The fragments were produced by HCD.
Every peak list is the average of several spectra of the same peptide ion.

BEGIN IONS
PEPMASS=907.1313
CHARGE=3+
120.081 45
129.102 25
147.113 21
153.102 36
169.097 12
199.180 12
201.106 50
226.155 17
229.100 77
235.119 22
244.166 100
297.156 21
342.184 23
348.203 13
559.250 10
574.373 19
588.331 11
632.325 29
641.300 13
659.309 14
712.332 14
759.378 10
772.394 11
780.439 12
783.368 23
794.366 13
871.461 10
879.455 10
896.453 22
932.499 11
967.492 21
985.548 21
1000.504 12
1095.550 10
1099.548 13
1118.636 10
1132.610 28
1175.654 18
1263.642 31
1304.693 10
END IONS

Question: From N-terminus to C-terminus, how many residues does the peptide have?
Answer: Peptide length = 25 residues.

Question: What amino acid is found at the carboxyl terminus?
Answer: Lysine, written K.

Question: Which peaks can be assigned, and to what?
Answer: {"y1": 147.113, "y2": 244.166, "y7": 780.439, "y10": 1118.636, "y11": 1175.654, "y11++": 588.331, "y12": 1304.693, "b2": 229.100, "b3": 342.184, "b6": 659.309, "b7": 772.394, "b8": 871.461, "b9": 1000.504, "y1-H2O": 129.102, "y2-H2O": 226.155, "b6-H2O": 641.300, "a2": 201.106}

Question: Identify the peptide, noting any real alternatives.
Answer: PMISETLVEVMNAEGPQLHTNAIPK [confident, 99%]